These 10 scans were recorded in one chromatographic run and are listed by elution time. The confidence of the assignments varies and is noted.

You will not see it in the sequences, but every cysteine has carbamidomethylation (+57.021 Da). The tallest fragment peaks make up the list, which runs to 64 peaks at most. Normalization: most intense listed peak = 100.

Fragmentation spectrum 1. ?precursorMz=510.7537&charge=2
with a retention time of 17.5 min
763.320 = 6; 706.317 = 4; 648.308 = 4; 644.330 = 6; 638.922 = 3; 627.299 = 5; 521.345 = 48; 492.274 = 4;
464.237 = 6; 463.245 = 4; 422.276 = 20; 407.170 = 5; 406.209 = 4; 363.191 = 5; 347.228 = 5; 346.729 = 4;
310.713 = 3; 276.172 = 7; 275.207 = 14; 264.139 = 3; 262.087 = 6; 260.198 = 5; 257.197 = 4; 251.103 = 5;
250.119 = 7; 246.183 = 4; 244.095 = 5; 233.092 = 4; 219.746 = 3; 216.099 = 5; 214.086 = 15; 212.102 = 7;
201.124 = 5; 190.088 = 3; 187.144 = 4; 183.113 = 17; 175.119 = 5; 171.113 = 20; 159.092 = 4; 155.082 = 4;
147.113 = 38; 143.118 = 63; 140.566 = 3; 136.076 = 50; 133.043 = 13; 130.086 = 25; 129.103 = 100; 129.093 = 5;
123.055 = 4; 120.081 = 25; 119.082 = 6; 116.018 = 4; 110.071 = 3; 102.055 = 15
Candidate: unidentified
Precursor neutral mass: 1019.493 Da

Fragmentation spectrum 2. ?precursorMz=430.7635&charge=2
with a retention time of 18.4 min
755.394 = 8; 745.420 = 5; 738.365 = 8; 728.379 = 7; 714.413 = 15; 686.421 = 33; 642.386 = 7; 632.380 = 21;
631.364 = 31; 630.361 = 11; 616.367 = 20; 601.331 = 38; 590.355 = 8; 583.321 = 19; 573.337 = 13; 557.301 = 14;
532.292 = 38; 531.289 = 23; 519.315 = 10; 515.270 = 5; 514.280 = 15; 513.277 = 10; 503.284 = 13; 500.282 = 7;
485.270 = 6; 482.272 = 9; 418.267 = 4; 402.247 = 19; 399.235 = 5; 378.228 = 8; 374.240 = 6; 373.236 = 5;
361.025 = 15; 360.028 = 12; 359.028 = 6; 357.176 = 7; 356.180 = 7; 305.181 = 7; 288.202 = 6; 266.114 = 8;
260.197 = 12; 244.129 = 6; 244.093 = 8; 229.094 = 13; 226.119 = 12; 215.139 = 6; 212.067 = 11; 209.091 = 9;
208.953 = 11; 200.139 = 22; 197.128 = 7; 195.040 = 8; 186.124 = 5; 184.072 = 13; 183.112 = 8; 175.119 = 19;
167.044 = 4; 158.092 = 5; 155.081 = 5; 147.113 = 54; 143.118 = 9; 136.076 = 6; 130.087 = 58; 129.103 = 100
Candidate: REITTLK, probability 45%; alternatively something else, probability 55%
Precursor neutral mass: 859.512 Da
Marked peaks: y1 147.113, y2 260.197, b3 399.235, b4 500.282, b5 601.331, b6 714.413, y1-H2O 129.103, y1-NH3 130.087, b4-H2O 482.272, b5-H2O 583.321, a5 573.337, a6 686.421

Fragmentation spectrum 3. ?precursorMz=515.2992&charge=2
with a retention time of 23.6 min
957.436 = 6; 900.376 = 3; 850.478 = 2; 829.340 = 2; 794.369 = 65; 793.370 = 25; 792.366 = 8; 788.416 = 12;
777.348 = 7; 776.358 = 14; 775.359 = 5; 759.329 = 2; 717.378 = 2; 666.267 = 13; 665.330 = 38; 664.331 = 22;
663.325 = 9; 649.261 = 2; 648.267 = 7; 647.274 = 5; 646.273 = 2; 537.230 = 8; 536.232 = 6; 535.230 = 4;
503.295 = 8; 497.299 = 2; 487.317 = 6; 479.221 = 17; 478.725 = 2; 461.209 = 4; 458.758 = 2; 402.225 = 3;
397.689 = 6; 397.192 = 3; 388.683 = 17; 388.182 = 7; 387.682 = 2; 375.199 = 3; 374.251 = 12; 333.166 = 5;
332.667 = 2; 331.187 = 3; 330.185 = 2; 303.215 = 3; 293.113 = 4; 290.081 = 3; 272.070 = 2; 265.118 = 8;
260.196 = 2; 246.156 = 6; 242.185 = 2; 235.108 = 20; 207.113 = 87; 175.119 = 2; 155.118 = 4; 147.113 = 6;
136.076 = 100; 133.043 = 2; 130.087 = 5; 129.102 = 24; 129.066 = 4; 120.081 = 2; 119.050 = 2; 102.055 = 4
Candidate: LKAVNDELK, probability 75%; alternatively something else, probability 25%
Precursor neutral mass: 1028.584 Da
Marked peaks: y1 147.113, y2 260.196, y6 717.378, y7 788.416, y8^2 458.758, b2 242.185, y1-H2O 129.102, y1-NH3 130.087, imm E 102.055

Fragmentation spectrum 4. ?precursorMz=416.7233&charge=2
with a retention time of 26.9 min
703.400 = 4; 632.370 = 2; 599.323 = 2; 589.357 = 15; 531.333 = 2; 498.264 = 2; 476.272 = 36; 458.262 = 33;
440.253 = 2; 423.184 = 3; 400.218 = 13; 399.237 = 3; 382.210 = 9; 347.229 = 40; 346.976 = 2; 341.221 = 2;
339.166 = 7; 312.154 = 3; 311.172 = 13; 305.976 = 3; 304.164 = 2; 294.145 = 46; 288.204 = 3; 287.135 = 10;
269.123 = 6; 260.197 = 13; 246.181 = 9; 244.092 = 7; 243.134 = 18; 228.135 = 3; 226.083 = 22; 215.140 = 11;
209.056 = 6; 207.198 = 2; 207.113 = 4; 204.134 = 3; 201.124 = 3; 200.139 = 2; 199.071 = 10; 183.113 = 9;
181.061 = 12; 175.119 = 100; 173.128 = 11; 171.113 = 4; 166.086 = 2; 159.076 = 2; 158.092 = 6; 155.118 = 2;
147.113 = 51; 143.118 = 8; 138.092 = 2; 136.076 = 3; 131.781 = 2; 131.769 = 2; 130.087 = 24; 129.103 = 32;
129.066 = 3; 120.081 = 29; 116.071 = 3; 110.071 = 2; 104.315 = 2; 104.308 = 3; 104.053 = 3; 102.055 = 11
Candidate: ENIESLK, probability 98%
Monoisotopic mass: 831.4338 Da
Taxon: Clostridioides difficile
Precursor neutral mass: 831.432 Da
Marked peaks: y1 147.113, y2 260.197, y3 347.229, y4 476.272, y5 589.357, y6 703.400, b2 244.092, y1-H2O 129.103, y1-NH3 130.087, y4-H2O 458.262, b2-H2O 226.083, b3-H2O 339.166, a1 102.055

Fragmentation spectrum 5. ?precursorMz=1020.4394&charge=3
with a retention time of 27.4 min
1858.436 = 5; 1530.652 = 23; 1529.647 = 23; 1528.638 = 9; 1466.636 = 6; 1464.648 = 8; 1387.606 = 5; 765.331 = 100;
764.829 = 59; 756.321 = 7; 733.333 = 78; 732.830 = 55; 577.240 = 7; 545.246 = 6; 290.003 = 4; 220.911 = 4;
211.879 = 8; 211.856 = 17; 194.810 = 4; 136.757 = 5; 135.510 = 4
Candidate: none found
Precursor neutral mass: 3058.296 Da

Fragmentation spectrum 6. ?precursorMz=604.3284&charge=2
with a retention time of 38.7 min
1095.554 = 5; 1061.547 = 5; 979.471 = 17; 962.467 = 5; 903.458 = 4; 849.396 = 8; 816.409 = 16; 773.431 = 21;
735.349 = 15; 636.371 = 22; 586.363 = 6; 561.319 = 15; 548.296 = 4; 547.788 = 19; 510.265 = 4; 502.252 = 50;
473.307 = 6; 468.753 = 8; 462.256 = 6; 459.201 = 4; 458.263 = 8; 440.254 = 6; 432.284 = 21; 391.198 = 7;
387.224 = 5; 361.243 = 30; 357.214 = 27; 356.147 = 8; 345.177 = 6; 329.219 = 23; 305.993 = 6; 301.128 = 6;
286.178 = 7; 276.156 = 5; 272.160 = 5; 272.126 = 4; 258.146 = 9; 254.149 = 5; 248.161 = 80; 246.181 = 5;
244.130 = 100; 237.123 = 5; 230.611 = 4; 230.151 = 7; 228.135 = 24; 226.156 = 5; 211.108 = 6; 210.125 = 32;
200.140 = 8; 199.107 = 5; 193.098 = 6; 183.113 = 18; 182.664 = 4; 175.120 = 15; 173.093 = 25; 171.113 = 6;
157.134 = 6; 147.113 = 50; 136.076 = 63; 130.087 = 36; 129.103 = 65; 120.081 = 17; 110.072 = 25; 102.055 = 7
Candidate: IGTYHYLNVK, probability 98%
Monoisotopic mass: 1206.6397 Da
Taxon: Clostridioides difficile
Precursor neutral mass: 1206.642 Da
Marked peaks: y1 147.113, y2 246.181, y4 473.307, y5 636.371, y6 773.431, y6^2 387.224, y7^2 468.753, y9^2 547.788, b2 171.113, b3 272.160, b6 735.349, b8 962.467, b9 1061.547, y1-H2O 129.103, y1-NH3 130.087, y8-H2O^2 510.265, b3-H2O 254.149, internal-YLN 391.198, internal-GTYH 459.201, imm H 110.072, imm Y 136.076

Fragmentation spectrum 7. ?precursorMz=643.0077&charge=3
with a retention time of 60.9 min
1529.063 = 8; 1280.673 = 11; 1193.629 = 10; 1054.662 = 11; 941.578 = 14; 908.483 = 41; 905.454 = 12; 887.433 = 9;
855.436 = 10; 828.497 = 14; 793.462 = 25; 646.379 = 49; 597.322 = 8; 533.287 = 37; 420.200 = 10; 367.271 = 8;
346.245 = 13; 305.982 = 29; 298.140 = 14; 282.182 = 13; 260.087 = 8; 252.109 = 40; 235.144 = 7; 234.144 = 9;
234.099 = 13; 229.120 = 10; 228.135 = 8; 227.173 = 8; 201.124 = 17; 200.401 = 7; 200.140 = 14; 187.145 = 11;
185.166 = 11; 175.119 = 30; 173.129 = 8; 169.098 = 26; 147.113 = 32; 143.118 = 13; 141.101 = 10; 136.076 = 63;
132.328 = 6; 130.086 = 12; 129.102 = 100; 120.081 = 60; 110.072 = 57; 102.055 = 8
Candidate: unassigned
Precursor neutral mass: 1926.001 Da

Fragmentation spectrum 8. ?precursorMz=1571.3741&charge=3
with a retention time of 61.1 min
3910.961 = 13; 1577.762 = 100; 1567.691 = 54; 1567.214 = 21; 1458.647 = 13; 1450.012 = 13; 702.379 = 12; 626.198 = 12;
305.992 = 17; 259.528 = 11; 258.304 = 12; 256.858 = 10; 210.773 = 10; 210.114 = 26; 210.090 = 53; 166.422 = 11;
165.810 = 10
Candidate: no reliable match
Precursor neutral mass: 4711.100 Da

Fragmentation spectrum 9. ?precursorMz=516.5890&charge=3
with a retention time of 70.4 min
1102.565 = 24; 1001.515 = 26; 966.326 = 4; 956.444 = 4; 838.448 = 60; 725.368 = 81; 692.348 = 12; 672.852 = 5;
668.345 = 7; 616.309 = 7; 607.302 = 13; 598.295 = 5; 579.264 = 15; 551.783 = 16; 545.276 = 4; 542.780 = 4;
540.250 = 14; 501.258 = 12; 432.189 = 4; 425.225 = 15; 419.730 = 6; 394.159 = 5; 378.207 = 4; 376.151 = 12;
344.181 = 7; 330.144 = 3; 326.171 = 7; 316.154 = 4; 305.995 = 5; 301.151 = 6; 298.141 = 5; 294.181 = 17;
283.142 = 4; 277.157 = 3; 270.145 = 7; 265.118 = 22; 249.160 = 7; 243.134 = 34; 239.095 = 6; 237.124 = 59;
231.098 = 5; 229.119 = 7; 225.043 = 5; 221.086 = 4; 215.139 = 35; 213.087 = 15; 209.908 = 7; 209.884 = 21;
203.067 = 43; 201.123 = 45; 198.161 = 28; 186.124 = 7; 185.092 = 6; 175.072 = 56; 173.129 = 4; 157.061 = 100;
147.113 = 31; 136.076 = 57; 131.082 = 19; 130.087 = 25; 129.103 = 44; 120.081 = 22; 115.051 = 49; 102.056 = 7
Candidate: no peptide assigned
Precursor neutral mass: 1546.745 Da

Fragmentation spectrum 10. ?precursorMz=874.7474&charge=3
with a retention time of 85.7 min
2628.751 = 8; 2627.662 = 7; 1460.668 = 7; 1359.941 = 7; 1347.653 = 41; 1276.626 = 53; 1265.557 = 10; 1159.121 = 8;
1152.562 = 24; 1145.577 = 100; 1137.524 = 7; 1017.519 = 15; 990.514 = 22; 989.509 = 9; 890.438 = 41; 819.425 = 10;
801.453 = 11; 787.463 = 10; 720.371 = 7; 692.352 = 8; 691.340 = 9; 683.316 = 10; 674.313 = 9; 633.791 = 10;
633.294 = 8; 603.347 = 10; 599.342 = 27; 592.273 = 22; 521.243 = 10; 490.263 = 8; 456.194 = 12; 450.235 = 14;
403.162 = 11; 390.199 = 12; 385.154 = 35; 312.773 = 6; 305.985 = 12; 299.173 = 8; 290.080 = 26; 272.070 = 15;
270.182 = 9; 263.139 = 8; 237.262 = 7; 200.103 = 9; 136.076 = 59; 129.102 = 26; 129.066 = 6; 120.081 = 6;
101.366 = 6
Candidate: unassigned
Precursor neutral mass: 2621.220 Da
Some peaks fit a peptide that may have been co-isolated: ECLAMGADDAILLSDR/2 at m/z 875.40, with b2 290.080, b3 403.162, y4 490.263, y5 603.347, y7 787.463, y9 1017.519, y11 1145.577, y12 1276.626, y13 1347.653, b14 1460.668

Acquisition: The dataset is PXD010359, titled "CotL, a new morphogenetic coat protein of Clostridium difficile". The biological source of the sample is Clostridioides difficile 630. Recorded for this sample: strain: 630; material: spores; extract: total spore proteins, urea 8 M. Proteins were cut into peptides with trypsin. The peptide ions were fragmented by HCD; the mass spectrometer was Q Exactive HF.